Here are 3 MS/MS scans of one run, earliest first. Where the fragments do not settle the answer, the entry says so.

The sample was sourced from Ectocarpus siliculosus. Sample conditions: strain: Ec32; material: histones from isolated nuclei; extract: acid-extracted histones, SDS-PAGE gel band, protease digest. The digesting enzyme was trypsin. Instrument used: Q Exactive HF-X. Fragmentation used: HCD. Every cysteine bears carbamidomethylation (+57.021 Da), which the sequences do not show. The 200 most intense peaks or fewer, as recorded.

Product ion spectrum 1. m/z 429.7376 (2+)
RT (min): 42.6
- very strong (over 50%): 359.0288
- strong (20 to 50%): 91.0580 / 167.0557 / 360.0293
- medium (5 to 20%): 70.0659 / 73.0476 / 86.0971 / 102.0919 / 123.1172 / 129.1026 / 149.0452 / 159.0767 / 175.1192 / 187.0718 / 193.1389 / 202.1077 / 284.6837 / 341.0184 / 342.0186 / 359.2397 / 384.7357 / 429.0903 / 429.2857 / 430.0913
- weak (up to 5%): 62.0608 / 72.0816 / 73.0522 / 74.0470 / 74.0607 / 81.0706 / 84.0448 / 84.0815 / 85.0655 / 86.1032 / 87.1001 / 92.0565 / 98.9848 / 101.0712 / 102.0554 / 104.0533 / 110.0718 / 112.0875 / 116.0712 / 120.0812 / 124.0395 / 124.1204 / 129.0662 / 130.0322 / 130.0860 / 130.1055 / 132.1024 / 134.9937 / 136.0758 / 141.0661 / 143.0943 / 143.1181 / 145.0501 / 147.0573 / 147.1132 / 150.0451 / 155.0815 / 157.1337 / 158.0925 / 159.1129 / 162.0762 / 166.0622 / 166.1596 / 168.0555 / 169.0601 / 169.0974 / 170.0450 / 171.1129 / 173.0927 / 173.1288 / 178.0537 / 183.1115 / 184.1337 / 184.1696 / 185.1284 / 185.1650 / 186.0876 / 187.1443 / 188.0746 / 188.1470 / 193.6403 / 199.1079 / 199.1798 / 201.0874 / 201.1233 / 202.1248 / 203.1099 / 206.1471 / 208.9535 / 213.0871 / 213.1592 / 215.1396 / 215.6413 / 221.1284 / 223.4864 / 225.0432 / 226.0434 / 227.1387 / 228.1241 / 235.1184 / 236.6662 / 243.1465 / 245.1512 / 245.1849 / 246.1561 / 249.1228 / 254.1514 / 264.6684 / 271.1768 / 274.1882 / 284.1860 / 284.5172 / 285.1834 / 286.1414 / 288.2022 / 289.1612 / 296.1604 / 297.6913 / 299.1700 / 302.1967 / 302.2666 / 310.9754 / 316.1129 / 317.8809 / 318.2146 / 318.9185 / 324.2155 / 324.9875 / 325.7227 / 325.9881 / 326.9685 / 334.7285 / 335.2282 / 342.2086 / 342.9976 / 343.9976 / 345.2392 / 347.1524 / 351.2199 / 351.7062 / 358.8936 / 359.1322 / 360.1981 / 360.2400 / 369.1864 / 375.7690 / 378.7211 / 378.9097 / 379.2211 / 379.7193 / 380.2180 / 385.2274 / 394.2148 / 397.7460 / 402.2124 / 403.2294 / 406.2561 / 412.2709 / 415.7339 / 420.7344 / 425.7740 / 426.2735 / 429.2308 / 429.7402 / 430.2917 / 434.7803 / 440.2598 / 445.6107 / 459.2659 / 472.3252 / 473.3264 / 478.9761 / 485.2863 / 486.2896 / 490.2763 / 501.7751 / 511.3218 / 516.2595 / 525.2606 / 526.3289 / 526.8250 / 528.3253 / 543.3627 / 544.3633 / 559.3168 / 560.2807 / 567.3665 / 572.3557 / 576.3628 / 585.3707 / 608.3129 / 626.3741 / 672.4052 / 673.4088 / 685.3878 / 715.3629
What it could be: no peptide assigned
Observed mass: 857.461 Da

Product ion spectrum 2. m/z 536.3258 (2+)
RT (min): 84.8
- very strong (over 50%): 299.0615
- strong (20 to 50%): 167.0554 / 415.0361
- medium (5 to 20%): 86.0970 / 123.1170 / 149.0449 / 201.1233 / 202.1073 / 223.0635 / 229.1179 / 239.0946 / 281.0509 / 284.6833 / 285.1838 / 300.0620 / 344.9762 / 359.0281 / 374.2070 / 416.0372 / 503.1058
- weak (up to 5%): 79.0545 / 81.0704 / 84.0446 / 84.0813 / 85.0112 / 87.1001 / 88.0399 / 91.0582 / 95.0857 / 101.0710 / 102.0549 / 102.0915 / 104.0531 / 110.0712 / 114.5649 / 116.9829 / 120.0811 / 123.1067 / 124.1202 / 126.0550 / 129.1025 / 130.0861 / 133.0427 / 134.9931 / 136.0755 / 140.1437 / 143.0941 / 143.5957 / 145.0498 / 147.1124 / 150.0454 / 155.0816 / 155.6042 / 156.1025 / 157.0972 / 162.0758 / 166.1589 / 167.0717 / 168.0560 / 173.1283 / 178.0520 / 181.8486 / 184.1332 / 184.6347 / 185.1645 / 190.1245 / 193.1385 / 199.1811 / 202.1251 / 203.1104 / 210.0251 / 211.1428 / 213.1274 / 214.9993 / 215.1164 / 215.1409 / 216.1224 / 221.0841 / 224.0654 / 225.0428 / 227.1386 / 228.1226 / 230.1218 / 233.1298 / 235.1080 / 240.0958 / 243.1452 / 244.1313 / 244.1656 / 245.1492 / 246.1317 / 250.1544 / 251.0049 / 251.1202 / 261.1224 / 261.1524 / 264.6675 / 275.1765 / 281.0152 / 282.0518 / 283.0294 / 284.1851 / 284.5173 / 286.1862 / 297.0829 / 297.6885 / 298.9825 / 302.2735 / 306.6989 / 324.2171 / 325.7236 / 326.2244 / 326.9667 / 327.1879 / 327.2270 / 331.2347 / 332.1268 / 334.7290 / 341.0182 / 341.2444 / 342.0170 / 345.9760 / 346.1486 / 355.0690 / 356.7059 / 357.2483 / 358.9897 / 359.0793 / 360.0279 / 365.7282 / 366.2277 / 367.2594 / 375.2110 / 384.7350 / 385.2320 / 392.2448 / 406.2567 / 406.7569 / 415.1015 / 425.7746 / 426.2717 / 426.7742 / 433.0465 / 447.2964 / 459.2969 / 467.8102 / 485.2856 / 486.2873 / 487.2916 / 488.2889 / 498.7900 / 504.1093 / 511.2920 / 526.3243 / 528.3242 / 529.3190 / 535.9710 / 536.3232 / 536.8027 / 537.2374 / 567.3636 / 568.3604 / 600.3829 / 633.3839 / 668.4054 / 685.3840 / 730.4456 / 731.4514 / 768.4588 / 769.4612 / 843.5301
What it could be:
#1 DLLPYLIPK (about even)
Observed mass: 1070.637 Da
What each peak is:
- imm. K-NH3, 84.0813
- imm. L/I, 86.0970
- imm. L/I 13C, 87.1001
- a1+, 88.0399
- y1-H2O+, 129.1025
- y1-NH3+, 130.0861
- imm. Y, 136.0755
- y1+, 147.1124
- a2+, 201.1233
- a2+ 13C, 202.1251
- y2-NH3+, 227.1386
- b2+, 229.1179
- b2+ 13C, 230.1218
- y2+, 244.1656
- y3+, 357.2483
- y6++, 365.7282
- y6++ 13C, 366.2277
- parent++, 536.3232
- y6+, 730.4456
- y6+ 13C, 731.4514
- y7+, 843.5301

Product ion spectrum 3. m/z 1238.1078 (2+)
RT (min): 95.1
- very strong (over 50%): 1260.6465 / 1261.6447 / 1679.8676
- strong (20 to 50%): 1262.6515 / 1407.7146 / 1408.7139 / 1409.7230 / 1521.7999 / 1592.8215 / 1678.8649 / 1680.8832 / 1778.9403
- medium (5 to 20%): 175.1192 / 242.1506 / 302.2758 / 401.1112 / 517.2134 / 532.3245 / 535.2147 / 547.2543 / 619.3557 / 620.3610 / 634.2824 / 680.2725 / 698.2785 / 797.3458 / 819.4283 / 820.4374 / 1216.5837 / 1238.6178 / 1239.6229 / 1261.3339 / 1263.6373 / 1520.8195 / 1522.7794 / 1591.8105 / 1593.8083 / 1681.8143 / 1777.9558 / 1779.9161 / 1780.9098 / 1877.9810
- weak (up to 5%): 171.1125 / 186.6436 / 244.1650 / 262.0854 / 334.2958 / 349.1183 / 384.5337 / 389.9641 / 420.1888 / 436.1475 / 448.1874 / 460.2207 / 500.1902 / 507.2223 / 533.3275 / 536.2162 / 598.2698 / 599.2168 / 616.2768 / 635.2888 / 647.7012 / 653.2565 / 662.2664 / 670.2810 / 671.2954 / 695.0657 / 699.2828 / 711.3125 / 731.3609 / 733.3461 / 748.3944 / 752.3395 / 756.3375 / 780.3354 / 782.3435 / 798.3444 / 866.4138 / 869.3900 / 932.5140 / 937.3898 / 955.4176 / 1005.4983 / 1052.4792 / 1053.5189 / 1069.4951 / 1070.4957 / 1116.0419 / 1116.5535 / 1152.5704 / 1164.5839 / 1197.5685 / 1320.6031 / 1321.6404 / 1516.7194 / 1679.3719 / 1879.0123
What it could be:
#1 YSSGGM[+15.9949]VVSALFPGCIAE[+14.0157]SPLFR (highly likely)
PTMs: oxidation on M6 and methylation on E18; Observed mass: 2474.201 Da
What each peak is:
- y1+, 175.1192
- GGM[+15.9949] internal, 262.0854
- SGGM[+15.9949] internal, 349.1183
- y4+, 532.3245
- y4+ 13C, 533.3275
- b6-CH4SO+, 535.2147
- b6-CH4SO+ 13C, 536.2162
- b6+, 599.2168
- y5+, 619.3557
- y5+ 13C, 620.3610
- b7-CH4SO+, 634.2824
- b7-CH4SO+ 13C, 635.2888
- b7-H2O+, 680.2725
- b7+, 698.2785
- b7+ 13C, 699.2828
- b8+, 797.3458
- b8+ 13C, 798.3444
- b10-H2O+, 937.3898
- b10+, 955.4176
- b12-H2O+, 1197.5685
- y11+, 1260.6465
- y11+ 13C, 1261.6447
- y11+ 13C2, 1262.6515
- y12+, 1407.7146
- y13+, 1520.8195
- y14+, 1591.8105
- y15+, 1678.8649
- y16+, 1777.9558